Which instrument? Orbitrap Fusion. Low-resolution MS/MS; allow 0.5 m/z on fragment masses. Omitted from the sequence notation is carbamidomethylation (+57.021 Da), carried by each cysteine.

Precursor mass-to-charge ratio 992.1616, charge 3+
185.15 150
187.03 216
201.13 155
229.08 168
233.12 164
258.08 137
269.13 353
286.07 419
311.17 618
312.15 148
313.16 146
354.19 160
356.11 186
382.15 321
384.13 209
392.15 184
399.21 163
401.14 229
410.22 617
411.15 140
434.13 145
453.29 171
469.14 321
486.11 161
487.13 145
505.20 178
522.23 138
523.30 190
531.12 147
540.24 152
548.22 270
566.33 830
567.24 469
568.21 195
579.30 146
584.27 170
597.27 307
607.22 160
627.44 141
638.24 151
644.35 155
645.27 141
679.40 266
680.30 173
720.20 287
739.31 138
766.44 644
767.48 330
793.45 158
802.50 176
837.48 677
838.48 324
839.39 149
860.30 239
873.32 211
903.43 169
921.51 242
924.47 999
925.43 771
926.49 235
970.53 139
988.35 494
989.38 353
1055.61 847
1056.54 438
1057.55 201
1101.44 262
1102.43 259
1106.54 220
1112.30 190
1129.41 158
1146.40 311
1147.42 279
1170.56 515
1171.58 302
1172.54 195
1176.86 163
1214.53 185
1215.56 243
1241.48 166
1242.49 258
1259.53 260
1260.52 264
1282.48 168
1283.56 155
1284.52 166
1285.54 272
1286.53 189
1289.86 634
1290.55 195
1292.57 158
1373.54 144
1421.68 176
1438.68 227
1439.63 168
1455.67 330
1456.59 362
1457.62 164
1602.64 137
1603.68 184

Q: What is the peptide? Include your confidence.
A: ASPGNLSQFEDILFGNNDMSASIGVVGVK[+8.0142] (99%)

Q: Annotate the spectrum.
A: 311.17 (y3); 410.22 (y4); 411.15 (y4 isotope); 522.23 (b6-H2O); 540.24 (b6); 566.33 (y6); 679.40 (y7); 766.44 (y8); 767.48 (y8 isotope); 837.48 (y9); 838.48 (y9 isotope); 924.47 (y10); 1055.61 (y11); 1056.54 (y11 isotope); 1129.41 (b11-NH3); 1146.40 (b11); 1147.42 (b11 isotope); 1170.56 (y12); 1171.58 (y12 isotope); 1241.48 (b12-H2O); 1242.49 (b12-NH3); 1259.53 (b12); 1284.52 (y13); 1438.68 (y15-NH3); 1439.63 (y15-NH3 isotope); 1455.67 (y15); 1456.59 (y15 isotope); 1602.64 (y16)

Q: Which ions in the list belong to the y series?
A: y3, y4, y6, y7, y8, y9, y10, y11, y12, y13, y15 and y16.

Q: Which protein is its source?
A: DNA mismatch repair protein Msh2 (MSH2, P43246), residues 123 to 151.

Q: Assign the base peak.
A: The ion at m/z 924.47 is y10, corresponding to the last 10 residues (SASIGVVGVK), charge 1+.